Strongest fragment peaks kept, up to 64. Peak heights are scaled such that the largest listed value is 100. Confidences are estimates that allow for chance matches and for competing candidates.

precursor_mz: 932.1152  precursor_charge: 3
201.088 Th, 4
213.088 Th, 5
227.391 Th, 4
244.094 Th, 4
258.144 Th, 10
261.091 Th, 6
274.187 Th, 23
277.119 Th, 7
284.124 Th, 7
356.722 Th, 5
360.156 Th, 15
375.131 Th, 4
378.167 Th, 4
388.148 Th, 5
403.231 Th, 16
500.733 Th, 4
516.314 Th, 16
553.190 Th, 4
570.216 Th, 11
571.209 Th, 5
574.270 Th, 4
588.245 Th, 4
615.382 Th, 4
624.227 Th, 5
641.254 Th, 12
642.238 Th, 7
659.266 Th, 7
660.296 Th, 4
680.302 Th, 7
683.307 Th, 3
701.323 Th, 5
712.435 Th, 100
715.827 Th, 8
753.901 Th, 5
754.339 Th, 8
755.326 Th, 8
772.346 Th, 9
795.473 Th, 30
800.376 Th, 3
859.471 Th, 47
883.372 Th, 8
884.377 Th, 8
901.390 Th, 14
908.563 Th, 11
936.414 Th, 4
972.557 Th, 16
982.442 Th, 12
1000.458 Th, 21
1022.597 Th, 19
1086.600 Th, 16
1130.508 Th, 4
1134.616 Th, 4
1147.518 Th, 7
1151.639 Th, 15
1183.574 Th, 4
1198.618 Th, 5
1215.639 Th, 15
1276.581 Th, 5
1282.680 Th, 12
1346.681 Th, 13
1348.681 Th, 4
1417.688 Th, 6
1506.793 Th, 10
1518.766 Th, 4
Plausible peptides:
1. EATGNDALEVFETAMENIM(ox)PVLEVR (0.99)
Mods: oxidation on M19 | Monoisotopic mass: 2793.3201 Da | Explained intensity: 83% | Bonds covered: 17 of 24 | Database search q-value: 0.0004 | Protein match: Small ribosomal subunit protein uS7 (rpsG, Q04MH8) | Position in protein: 52-76 | Precursor neutral mass: 2793.324 Da | Order taken from the database: E1-A2, T3-A7, T13-A14, V24-R25
Fragment annotation: b2 201.088, internal EN 244.094, internal ME 261.091, y2 274.187, internal FE 277.119, b3-H2O 284.124, y6 2+ 356.722, internal FET-H2O 360.156, internal MEN 375.131, internal FET 378.167, internal TGND 388.148, y3 403.231, y4 516.314, b6-H2O 570.216, y5 615.382, b7-H2O 641.254, b7-NH3 642.238, b7 659.266, y6 712.435, b8-H2O 754.339, b8-NH3 755.326, b8 772.346, y7-CH4SO 795.473, y7 859.471, b9-H2O 883.372, b9-H2O M+1 884.377, b9 901.390, y8-CH4SO 908.563, y8 972.557, b10-H2O 982.442, b10 1000.458, y9-CH4SO 1022.597, y9 1086.600, b11-NH3 1130.508, b11 1147.518, y10-CH4SO 1151.639, y10-NH3 1198.618, y10 1215.639, b12 1276.581, y11-CH4SO 1282.680, y11 1346.681, y13 1518.766

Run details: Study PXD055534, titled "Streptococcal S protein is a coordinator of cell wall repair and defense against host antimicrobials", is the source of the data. This sample is of Streptococcus pneumoniae D39 origin. The sample: strain: D39; material: cell lysate; medium: C+Y medium; time: exponential phase (OD600 0.2); extract: GFP-Trap pull-down. Enzyme used for proteolysis: trypsin. Instrument of acquisition: Orbitrap Exploris 480.